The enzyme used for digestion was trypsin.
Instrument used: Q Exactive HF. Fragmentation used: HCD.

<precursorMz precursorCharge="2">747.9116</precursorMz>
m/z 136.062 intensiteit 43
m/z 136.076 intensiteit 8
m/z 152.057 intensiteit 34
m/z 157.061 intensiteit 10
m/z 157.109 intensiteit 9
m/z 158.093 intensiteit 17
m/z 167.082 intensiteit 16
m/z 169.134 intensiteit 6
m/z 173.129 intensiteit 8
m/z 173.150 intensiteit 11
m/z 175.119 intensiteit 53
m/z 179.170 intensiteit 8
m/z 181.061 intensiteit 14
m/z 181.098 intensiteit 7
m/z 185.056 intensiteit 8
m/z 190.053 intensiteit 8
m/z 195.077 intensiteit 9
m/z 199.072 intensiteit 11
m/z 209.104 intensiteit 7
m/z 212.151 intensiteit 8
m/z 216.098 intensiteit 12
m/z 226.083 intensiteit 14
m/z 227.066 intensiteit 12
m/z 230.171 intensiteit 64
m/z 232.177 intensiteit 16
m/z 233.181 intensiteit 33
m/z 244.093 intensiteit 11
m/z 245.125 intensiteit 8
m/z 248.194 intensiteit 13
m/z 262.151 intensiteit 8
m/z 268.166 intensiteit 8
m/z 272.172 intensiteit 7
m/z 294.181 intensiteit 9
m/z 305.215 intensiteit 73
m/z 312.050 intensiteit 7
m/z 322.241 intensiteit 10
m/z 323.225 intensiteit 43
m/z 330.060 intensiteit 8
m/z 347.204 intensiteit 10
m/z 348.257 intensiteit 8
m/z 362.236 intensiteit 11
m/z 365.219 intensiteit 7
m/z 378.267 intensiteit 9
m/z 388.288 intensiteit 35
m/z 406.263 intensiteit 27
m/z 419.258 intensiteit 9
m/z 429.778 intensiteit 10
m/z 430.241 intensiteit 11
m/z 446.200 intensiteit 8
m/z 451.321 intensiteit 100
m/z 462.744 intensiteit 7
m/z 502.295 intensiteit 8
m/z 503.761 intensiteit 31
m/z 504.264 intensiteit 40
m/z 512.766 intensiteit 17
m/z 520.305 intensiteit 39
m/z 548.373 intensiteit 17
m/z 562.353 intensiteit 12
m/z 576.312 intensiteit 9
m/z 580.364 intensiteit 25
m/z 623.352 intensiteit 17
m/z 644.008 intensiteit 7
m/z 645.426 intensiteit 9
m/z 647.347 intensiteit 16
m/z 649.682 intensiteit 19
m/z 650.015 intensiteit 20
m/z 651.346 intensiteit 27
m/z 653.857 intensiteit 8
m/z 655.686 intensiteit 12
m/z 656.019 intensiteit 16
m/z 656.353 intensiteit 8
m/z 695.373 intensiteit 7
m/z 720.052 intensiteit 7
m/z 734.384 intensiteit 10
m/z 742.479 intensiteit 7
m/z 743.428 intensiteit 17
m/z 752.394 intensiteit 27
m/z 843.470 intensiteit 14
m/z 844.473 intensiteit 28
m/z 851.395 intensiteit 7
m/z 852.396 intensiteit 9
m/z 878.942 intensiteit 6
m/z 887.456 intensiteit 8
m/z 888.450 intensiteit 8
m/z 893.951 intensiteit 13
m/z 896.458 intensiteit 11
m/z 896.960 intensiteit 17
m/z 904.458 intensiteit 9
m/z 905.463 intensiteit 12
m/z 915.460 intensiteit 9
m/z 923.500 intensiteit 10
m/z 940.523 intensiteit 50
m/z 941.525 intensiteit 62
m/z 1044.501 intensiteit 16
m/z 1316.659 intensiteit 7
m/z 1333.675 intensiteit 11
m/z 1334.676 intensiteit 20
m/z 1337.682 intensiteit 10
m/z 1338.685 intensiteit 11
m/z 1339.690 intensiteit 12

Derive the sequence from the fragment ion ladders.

The precursor ion (m/z 747.9116, charge 2+) has a neutral mass of 1493.809 Da.

In the y series, reading runs from the C-terminus and begins at water plus a proton (19.018):
y1 451.321: +432.303 = K(+304.21)
y2 580.364: +129.043 = E
y3 743.428: +163.064 = Y
y4 844.473: +101.045 = T
Step from the last y ion to MH+: 650.34 = residues not identified by this step

From a start of one proton (1.007), the b ions read from the N-terminal end:
b1 406.263: +405.256 = T with the terminal +304.21
b2 520.305: +114.042 = N
b3 651.346: +131.041 = M
b4 752.394: +101.048 = T
b5 915.460: +163.066 = Y
b6 1044.501: +129.041 = E
Taking water and the last b ion from MH+ leaves 432.30 = K(+304.21)

The matching sequence is [+304.2071]-TNMTYEK[+304.2071], which has a calculated mass of 1493.805 Da.

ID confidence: secure, 99%
Marked peaks: y(1) at 451.321; whole tag at 305.215; b(2) at 520.305; y(4) at 844.473; b(3) at 651.346; b(1) at 406.263; b(4) at 752.394; y(2) at 580.364; y(3) at 743.428; a(3) at 623.352; b(6) at 1044.501; y(2)-H2O at 562.353; b(4)-H2O at 734.384; a(1) at 378.267; b(5) at 915.460; b(2)-H2O at 502.295; imm. Y at 136.076